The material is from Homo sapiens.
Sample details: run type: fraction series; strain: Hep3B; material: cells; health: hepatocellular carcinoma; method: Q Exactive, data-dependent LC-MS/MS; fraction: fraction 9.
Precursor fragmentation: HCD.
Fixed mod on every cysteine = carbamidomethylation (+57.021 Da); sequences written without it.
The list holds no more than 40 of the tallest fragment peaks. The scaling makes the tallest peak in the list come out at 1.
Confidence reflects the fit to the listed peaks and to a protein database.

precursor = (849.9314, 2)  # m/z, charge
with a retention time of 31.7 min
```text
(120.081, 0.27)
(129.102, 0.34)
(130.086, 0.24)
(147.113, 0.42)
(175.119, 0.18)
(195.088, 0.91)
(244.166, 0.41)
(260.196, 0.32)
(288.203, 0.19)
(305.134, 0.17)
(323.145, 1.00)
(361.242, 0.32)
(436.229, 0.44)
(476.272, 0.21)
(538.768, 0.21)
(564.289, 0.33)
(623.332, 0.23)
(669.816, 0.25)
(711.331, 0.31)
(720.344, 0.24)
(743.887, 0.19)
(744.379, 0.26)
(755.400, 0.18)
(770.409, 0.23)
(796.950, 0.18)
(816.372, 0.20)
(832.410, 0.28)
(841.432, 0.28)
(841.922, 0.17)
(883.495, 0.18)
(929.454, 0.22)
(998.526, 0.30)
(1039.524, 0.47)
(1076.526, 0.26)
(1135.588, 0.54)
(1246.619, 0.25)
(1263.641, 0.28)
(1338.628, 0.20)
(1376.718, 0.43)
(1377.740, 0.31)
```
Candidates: {"GHQLQHDLFFDTLK": "99%"}
Formula: C78H115N21O22
Calculated monoisotopic mass: 1697.8526 Da
From protein: Glycine dehydrogenase (decarboxylating), mitochondrial (GLDC, P23378)
Protein's organism: Homo sapiens
Precursor neutral mass: 1697.848 Da
Assignments: {"b_3": 323.145, "b_2": 195.088, "y_9": 1135.588, "b_4": 436.229, "y_11": 1376.718, "y_1": 147.113, "y_1-H2O": 129.102, "b_5": 564.289, "y_2": 260.196, "y_3": 361.242, "b_12-H2O++": 711.331, "y_8": 998.526, "y_10": 1263.641, "precursor-NH3++": 841.432, "imm F": 120.081, "y_12-NH3++": 744.379, "b_9": 1076.526, "y_10-NH3": 1246.619, "b_11++": 669.816, "b_12++": 720.344, "y_1-NH3": 130.086, "y_5": 623.332, "y_6": 770.409, "b_8": 929.454, "b_9++": 538.768, "y_4": 476.272, "b_11": 1338.628, "b_7": 816.372, "y_12-H2O++": 743.887, "y_7": 883.495, "b_3-H2O": 305.134}